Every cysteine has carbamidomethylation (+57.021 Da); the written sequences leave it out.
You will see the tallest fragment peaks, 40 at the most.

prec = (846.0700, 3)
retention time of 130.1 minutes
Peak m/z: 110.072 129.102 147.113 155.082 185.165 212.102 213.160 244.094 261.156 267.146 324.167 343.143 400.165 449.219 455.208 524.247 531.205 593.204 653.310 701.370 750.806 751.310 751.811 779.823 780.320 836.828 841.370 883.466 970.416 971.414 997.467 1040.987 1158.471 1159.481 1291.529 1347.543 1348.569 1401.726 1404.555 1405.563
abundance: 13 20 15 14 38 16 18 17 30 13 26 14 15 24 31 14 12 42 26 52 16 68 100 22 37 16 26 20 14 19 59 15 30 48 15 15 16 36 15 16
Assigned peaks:
110.072	imm. H
185.165	a2
213.160	b2
524.247	y4
593.204	int. PGCYD
701.370	y12²⁺
883.466	y7
997.467	y17²⁺
1040.987	y18²⁺
1401.726	y12
Best match: LVDQSPGCYDPGQHVFLVYGER, probability 90%
Elemental formula: C113H166N30O35S
Calculated monoisotopic mass: 2535.1853 Da
Mass error: +1.1 ppm
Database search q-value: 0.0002
Termini: one end was not made by the enzyme
Order not fixed by the main ion series: L1-V2, D3-Q4, P6-D10, P11-V15, F16-V18, Y19-R22

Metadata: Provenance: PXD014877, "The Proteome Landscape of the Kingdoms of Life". The sample: organism: Gallus gallus; fraction: high-pH fraction 7. Digest: trypsin. Data were collected with HCD fragmentation on Q Exactive.